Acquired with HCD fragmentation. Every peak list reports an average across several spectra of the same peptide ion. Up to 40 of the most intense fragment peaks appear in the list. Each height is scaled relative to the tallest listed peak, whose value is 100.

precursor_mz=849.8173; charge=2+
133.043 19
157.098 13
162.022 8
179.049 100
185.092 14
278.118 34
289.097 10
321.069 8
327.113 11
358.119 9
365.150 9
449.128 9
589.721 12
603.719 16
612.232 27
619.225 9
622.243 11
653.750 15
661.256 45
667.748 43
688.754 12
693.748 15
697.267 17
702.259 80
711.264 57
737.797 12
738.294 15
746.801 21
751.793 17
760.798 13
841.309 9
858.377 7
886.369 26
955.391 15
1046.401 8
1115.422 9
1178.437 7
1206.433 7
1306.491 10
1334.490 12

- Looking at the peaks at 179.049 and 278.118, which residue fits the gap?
  The peaks are 99.069 apart, matching valine (V) with residue mass 99.068.

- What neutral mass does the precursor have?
  1697.620 Da, found by subtracting 1.00728 from the m/z and multiplying the difference by 2.

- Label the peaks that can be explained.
  y1 +C[+57.0215]	179.049
y2 +V	278.118
y3 +S	365.150
b2 +PS	185.092
b5 +C[+57.0215]C[+57.0215]R	661.256
b7 +PQ	886.369
b8 +C[+57.0215]	1046.401
b9 +C[+57.0215]	1206.433
b9^2	603.719
b10 +Q	1334.490
b10^2	667.748
b11^2 +S	711.264
b12^2 +V	760.798
b3-H2O	327.113
b11-H2O^2	702.259
b12-H2O^2	751.793
a2	157.098
a7	858.377
a9	1178.437
a10	1306.491
p-NH3^2	841.309
QC[+57.0215] internal	289.097
C[+57.0215]C[+57.0215] internal	321.069
QC[+57.0215]C[+57.0215] internal	449.128
immonium C(cam)	133.043

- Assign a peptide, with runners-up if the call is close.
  {"PSC[+57.0215]C[+57.0215]RPQC[+57.0215]C[+57.0215]QSVC[+57.0215]": 0.99}